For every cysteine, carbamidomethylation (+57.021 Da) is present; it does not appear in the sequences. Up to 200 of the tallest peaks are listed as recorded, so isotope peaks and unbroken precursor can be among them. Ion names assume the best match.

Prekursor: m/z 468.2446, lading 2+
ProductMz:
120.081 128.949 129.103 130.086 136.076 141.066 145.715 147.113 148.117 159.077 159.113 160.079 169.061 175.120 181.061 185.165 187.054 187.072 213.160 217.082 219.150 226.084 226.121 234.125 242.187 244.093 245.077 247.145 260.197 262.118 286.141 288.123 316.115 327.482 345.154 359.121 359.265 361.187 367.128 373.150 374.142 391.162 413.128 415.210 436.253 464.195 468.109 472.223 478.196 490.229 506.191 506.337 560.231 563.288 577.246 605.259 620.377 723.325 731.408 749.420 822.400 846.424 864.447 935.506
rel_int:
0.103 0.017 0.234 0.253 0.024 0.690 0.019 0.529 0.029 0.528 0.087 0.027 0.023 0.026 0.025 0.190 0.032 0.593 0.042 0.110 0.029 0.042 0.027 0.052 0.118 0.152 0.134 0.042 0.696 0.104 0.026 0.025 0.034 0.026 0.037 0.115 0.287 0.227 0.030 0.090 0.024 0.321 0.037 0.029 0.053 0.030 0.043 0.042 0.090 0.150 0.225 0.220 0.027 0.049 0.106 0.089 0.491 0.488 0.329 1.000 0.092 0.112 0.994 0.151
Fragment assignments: 120.08 -> immonium F; 129.10 -> y1-18; 130.09 -> y1-17; 147.11 -> y1; 148.12 -> y1 M+1; 159.08 -> a2; 160.08 -> a2 M+1; 169.06 -> b2-18; 185.17 -> int VL-28; 187.07 -> b2; 213.16 -> int VL; 217.08 -> int DE-28; 219.15 -> int FV-28; 226.08 -> int EN-18; 234.13 -> int NF-28; 242.19 -> y2-18; 244.09 -> int EN; 245.08 -> int DE; 247.15 -> int FV; 260.20 -> y2; 262.12 -> int NF; 288.12 -> a3; 316.12 -> b3; 359.12 -> int DEN; 359.27 -> y3; 361.19 -> int NFV; 373.15 -> int ENF-18; 391.16 -> int ENF; 413.13 -> b4-17; 490.23 -> int ENFV; 506.19 -> int DENF; 506.34 -> y4; 620.38 -> y5; 731.41 -> y6-18; 749.42 -> y6; 864.45 -> y7
Proposed sequence: ADENFVLK - almost certain
Elemental formula: C42H66N10O14; Theoretical neutral mass: 934.4760 Da; Bonds covered: 7 of 7; Termini: one end was not made by the enzyme; Residues whose order the peaks leave open: none

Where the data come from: Species in the dataset: Spodoptera frugiperda and Trichoplusia ni. Sample conditions: strain: High Five; material: cells; extract: tryptic peptides, high pH reversed-phase prefractionated; method: MaxQuant Andromeda peak list, HCD FTMS. Protease for the digest: trypsin. Multiply charged fragments may be listed at their singly charged m/z, since the data were charge-deconvoluted.